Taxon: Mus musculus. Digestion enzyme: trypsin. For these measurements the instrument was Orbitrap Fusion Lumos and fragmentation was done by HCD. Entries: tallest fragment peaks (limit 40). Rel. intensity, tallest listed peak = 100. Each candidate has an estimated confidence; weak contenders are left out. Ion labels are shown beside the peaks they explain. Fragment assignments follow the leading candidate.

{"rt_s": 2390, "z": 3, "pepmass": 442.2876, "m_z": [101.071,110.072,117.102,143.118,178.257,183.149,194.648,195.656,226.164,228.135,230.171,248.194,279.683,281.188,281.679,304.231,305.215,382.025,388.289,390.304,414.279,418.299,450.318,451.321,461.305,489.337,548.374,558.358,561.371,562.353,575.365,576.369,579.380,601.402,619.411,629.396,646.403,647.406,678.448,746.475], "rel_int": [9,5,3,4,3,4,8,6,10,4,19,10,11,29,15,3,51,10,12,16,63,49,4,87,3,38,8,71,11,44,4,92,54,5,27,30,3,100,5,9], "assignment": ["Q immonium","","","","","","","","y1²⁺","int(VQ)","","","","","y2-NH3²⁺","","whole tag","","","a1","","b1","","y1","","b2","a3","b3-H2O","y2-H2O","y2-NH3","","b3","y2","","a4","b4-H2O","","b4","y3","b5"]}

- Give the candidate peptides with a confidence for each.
  (tmtpro)-IASAVQK(tmtpro) (prob. 98%)

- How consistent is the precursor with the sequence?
  Calculated m/z: 442.2863; error: +2.9 ppm.